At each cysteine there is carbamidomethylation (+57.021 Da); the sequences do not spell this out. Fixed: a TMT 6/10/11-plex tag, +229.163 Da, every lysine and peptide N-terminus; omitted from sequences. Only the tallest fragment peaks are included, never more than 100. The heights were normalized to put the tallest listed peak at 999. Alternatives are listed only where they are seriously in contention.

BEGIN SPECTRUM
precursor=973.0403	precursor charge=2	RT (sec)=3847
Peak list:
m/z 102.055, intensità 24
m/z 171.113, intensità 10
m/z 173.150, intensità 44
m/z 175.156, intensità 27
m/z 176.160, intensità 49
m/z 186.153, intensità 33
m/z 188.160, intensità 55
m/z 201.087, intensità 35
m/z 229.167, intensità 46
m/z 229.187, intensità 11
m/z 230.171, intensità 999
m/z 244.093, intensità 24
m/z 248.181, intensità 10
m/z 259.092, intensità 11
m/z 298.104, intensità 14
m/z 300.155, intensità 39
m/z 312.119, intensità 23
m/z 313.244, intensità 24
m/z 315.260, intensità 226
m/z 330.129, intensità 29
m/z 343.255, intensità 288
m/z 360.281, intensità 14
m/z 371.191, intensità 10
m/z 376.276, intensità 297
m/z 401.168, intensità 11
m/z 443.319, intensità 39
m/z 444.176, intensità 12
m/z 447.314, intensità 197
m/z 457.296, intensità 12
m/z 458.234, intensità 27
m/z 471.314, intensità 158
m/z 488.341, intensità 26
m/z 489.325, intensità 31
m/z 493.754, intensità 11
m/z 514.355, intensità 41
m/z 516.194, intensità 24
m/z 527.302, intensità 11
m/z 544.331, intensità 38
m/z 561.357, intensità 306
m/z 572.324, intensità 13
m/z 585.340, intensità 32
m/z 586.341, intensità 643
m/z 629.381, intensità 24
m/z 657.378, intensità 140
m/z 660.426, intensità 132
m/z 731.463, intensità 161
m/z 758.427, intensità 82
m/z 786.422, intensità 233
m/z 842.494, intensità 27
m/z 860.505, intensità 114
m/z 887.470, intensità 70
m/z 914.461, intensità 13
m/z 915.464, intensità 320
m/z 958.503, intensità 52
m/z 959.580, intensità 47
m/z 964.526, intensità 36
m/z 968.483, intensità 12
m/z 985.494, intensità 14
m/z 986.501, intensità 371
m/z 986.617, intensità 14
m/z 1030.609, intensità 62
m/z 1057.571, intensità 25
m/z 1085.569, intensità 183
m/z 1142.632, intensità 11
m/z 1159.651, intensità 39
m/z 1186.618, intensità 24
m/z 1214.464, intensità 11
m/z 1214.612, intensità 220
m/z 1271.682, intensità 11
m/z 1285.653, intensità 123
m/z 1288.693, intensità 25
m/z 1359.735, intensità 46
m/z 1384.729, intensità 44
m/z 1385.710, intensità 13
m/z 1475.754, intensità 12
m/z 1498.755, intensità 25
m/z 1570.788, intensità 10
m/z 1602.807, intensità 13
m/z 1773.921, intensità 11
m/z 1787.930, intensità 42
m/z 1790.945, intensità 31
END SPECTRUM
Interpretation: LQDAEEAVEAVNAK, probability 99%
PTMs: only the fixed ones; Error: +4.7 ppm; Share of listed intensity explained: 89%; Bond coverage: 13 of 13; Residues the ladder does not order: none
Marked peaks: 376.276 [y1]; 447.314 [y2]; 561.357 [y3]; 660.426 [y4]; 731.463 [y5]; 860.505 [y6]; 959.580 [y7]; 1030.609 [y8]; 1159.651 [y9]; 1288.693 [y10]; 1359.735 [y11]; 1602.807 [y13]; 343.255 [b1]; 471.314 [b2]; 586.341 [b3]; 657.378 [b4]; 786.422 [b5]; 915.464 [b6]; 986.501 [b7]; 1085.569 [b8]; 1214.612 [b9]; 1285.653 [b10]; 1384.729 [b11]; 1498.755 [b12]; 544.331 [y3-NH3]; 842.494 [y6-H2O]; 1142.632 [y9-NH3]; 1271.682 [y10-NH3]; 968.483 [b7-H2O]; 315.260 [a1]; 443.319 [a2]; 629.381 [a4]; 758.427 [a5]; 887.470 [a6]; 958.503 [a7]; 1057.571 [a8]; 1186.618 [a9]; 964.526 [parent-NH3++]; 171.113 [int. AV]; 201.087 [int. AE]; 244.093 [int. QD]; 259.092 [int. EE]; 300.155 [int. EAV]; 312.119 [int. AEE-H2O]; 330.129 [int. AEE]; 371.191 [int. AVEA]; 401.168 [int. AEEA]; 444.176 [int. QDAE]; 102.055 [E immonium]; 230.171 [intact tag]

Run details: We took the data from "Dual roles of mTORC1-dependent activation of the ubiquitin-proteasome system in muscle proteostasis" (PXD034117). The analysed material came from Mus musculus. The enzyme used for digestion was trypsin. Instrument | Q Exactive HF.